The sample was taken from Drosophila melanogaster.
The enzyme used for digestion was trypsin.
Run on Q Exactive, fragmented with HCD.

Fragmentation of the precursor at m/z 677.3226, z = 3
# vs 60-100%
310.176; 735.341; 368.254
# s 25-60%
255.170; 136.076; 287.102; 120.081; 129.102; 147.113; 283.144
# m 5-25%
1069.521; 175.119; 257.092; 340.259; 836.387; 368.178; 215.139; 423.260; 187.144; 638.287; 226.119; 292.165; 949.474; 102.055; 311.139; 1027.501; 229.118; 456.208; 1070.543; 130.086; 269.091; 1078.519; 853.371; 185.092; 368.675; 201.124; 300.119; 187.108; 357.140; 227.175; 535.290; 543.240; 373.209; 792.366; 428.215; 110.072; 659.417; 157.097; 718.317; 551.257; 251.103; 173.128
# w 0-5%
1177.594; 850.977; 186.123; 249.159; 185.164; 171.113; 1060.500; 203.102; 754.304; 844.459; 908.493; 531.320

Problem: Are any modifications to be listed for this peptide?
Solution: No, none to report.

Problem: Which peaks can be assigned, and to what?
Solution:
m/z 175.119: y1 +R
m/z 551.257: y4 +NFD
m/z 638.287: y5 +S
m/z 735.341: y6 +P
m/z 368.178: y6^2
m/z 836.387: y7 +T
m/z 949.474: y8 +L
m/z 1078.519: y9 +E
m/z 1177.594: y10 +V
m/z 311.139: b2 +FY
m/z 754.304: b7
m/z 853.371: b8 +V
m/z 718.317: y6-17
m/z 1060.500: y9-18
m/z 283.144: a2
m/z 300.119: internal PSD
m/z 357.140: internal PSDG
m/z 456.208: internal PSDGV
m/z 102.055: imm(E)
m/z 120.081: imm(F)
m/z 136.076: imm(Y)

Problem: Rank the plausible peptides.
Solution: FYSPSDGVVELTPSNFDR (confidence 0.99)